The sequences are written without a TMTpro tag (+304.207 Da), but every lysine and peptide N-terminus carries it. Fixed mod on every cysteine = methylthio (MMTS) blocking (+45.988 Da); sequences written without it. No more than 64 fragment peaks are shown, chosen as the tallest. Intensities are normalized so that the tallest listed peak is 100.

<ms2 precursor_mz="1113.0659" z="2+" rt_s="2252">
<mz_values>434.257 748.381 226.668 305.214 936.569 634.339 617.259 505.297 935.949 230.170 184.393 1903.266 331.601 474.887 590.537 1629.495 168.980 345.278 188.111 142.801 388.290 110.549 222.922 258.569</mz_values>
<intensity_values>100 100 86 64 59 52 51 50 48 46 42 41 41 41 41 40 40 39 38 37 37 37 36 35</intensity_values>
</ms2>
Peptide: EAENPEGEEKEAATL
How sure: 85%
Modified residues: only the fixed ones
Formula: C82[13C]14H155N19[15N]4O36
Calculated mass: 2224.1356 Da
Bonds covered: 5 of 14
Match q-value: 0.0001
Protein: Hepatoma-derived growth factor (HDGF, P51858)
Species: Homo sapiens
Specificity: one end was not made by the enzyme
Residues whose order the peaks leave open: P5-E9, K10-L15
Assignments: 305.214 is intact tag; 434.257 is b1; 505.297 is b2; 634.339 is b3; 748.381 is b4; 936.569 is y6

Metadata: The specimen is from Homo sapiens. The digestion used trypsin. MS2 spectra: HCD, acquired on Orbitrap Exploris 480.